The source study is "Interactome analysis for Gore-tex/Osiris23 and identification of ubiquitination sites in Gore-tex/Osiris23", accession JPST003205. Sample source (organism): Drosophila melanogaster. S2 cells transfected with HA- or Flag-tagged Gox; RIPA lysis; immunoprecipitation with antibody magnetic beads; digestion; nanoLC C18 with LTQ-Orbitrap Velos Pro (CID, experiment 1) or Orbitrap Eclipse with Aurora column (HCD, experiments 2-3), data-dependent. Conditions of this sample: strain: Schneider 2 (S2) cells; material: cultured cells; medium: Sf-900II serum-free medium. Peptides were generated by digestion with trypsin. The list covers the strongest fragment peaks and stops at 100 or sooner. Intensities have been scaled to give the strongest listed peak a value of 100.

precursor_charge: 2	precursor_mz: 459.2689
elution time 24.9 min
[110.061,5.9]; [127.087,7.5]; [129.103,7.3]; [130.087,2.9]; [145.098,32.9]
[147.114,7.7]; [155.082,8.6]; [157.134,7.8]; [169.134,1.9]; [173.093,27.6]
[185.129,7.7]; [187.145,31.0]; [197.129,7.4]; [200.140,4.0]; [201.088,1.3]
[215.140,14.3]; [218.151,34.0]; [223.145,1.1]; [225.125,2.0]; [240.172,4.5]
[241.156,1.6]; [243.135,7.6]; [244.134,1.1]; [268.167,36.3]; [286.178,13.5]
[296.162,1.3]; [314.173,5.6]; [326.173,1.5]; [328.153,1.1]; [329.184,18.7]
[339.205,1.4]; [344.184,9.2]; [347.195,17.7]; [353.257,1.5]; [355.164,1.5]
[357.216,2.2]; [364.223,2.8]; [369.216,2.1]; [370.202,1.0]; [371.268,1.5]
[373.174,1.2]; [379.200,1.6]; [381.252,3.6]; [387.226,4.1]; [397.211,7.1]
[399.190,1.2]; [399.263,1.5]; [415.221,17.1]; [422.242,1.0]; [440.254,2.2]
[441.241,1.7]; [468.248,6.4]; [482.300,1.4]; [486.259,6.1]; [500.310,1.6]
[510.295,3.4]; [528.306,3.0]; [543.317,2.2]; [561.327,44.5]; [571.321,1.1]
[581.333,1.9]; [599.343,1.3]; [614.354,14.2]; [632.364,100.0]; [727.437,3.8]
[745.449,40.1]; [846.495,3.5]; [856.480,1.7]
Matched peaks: y1 +K = 147.114, y2 +A = 218.151, y3 +E = 347.195, y5 +TL = 561.327, y6 +A = 632.364, y7 +I = 745.449, y8 +T = 846.495, b2 +AT = 173.093, b3 +I = 286.178, b4 +A = 357.216, y1-H2O = 129.103, y1-NH3 = 130.087, y2-H2O = 200.140, y3-H2O = 329.184, y5-H2O = 543.317, y6-H2O = 614.354, y7-H2O = 727.437, y7-H2O 2+ = 364.223, b2-H2O = 155.082, b3-H2O = 268.167, b4-H2O = 339.205, b5-H2O = 440.254, a2 = 145.098, internal IA-CO = 157.134, internal IA = 185.129, internal TI-CO = 187.145, internal TI-H2O = 197.129, internal EA = 201.088, internal TI = 215.140, internal LE-H2O = 225.125, internal LE = 243.135, internal LEA-H2O = 296.162, internal LEA = 314.173, internal TLE-H2O = 326.173, internal TLE = 344.184, internal TIAT = 387.226, internal IATL = 399.263, internal ATLE = 415.221
Proposed sequence: ATIATLEAK - 99%
Theoretical neutral mass: 916.5229 Da
Precursor mass error: +0.3 ppm
Share of listed intensity explained: 88%
Backbone bonds with an ion: 7 of 8
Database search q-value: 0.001